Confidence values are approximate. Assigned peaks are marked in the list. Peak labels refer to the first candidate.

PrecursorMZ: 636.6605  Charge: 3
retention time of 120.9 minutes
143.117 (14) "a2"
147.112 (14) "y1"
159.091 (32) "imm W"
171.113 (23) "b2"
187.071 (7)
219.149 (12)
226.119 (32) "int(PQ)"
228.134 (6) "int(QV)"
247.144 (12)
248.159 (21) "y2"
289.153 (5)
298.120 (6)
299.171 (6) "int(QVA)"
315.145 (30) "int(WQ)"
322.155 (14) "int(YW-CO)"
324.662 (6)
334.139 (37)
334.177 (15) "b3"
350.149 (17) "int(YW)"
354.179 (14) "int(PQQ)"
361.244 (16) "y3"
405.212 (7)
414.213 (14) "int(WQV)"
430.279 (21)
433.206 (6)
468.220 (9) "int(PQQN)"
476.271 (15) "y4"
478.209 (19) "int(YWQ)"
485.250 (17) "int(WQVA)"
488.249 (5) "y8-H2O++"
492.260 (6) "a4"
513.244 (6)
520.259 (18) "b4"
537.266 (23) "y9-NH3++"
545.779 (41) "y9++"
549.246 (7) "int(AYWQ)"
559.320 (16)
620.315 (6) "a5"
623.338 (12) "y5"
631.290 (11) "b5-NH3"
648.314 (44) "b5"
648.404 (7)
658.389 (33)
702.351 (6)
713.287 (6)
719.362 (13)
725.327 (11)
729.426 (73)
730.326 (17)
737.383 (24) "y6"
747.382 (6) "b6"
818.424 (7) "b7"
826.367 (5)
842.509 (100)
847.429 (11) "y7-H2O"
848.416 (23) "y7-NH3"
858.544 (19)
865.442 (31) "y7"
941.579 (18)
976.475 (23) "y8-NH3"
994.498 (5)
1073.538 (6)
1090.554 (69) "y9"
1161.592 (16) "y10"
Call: VAYWQVAPQQNFDLTK
Estimated confidence: 0.99
Modified residues: none
Molecular formula: C89H130N22O25
Theoretical neutral mass: 1906.9577 Da
Mass error: +1.0 ppm
Explained intensity: 61%
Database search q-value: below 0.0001
Observed mass: 1906.960 Da
Likely interfering peptide: FDLHPDPTKPLVALAFK [z=3] - 513.24 -> b4 | 648.40 -> y6 | 725.33 -> b6 | 858.54 -> y8

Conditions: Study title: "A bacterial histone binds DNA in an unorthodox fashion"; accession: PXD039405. Sample conditions: organism: Bdellovibrio bacteriovorus; material: cells; extract: whole cell extract; method: Q Exactive, HCD, 120 min gradient. Proteins were subjected to digestion with trypsin. The data were collected using HCD fragmentation.